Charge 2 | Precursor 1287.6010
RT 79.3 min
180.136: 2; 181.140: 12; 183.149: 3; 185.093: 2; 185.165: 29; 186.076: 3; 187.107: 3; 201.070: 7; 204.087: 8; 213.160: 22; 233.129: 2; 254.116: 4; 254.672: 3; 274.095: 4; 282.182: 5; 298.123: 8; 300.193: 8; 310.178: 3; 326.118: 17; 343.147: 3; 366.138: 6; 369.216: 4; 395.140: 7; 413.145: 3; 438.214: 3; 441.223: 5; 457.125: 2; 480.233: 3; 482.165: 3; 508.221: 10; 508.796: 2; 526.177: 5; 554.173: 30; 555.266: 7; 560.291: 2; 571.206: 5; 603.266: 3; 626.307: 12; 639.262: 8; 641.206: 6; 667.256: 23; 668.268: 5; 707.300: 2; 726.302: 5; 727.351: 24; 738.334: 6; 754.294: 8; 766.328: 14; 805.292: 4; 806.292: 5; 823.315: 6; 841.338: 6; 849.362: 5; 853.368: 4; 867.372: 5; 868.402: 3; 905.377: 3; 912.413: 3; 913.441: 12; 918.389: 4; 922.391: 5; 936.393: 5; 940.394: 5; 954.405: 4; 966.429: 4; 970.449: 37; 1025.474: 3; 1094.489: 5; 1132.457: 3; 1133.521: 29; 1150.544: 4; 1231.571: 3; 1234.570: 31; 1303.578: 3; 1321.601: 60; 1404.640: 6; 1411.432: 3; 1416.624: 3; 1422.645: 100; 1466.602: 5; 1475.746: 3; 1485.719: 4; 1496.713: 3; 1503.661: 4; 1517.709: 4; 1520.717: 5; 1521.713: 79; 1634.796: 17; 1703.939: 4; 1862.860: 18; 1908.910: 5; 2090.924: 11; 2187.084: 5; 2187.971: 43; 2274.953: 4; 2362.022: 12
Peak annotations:
181.140	y1 +R[+6.0201]
310.178	y2 +E
441.223	y3 +M
555.266	y4 +N
626.307	y5 +A
727.351	y6 +T
913.441	y7 +W
970.449	y8 +G
1133.521	y9 +Y
1234.570	y10 +T
1321.601	y11 +S
1422.645	y12 +T
1521.713	y13 +V
1634.796	y14 +I
1862.860	y15 +C[+125.0477]
2090.924	y16 +C[+125.0477]
2187.971	y17 +P
1094.489	y17++
2362.022	y19 +SS
213.160	b2 +LV
300.193	b3 +S
940.394	b7
1303.578	y11-H2O
1404.640	y12-H2O
282.182	b3-H2O
369.216	b4-H2O
922.391	b7-H2O
185.165	a2
185.093	int. SP
187.107	int. VS
298.123	int. PC[+125.0477]-CO
326.118	int. PC[+125.0477]
457.125	int. C[+125.0477]C[+125.0477]
508.221	int. TYGW
554.173	int. PC[+125.0477]C[+125.0477]
641.206	int. SPC[+125.0477]C[+125.0477]
667.256	int. PC[+125.0477]C[+125.0477]I
766.328	int. PC[+125.0477]C[+125.0477]IV
867.372	int. PC[+125.0477]C[+125.0477]IVT
Shortlist:
1. LVSSPC[+125.0477]C[+125.0477]IVTSTYGWTANMER[+6.0201] (0.90)
Source protein: Heat shock protein HSP 90-beta (HSP90AB1, P08238); Location: 584-604; Species: Homo sapiens

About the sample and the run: The sample was obtained from Homo sapiens. The sample: strain: HAP1; material: cells; dose: 5 µM; time: 4 hours; extract: diGly (ubiquitin remnant) peptide enrichment. Protease used: trypsin. Instrument and fragmentation method: Q Exactive Plus, HCD.